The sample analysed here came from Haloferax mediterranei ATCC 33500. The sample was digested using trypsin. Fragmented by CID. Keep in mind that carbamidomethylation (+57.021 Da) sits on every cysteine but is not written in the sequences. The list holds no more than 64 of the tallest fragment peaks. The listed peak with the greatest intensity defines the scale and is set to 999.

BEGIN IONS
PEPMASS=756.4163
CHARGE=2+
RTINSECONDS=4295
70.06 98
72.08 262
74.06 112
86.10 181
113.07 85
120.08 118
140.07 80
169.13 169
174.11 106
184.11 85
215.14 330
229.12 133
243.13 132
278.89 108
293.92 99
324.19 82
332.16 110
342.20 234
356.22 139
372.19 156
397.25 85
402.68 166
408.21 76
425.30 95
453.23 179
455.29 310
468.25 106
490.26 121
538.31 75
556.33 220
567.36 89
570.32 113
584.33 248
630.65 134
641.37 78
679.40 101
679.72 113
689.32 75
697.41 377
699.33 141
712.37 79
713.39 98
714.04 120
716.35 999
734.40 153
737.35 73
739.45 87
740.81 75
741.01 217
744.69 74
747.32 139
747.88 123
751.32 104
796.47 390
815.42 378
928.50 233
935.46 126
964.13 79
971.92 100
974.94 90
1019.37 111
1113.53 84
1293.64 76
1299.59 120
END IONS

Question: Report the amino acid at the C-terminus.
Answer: K = lysine.

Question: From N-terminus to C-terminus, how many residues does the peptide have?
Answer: 13 amino acid residues.

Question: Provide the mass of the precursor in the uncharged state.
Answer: Multiplying (m/z − 1.00728) by 2 gives a neutral mass of 1510.818 Da.

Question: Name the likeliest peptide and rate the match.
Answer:
1. EIVELLVPESQQK - 0.99

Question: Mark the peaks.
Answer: y4+ 490.26, y6+ 716.35, y7+ 815.42, y7++ 408.21, y8+ 928.50, b2+ 243.13, b3+ 342.20, b5+ 584.33, b6+ 697.41, b7+ 796.47, y6-NH3+ 699.33, b3-H2O+ 324.19, b4-H2O+ 453.23, b6-H2O+ 679.40, a2+ 215.14, a5+ 556.33, VE internal 229.12, ELL internal 356.22, IVEL internal 455.29, imm P 70.06, imm V 72.08, imm L/I 86.10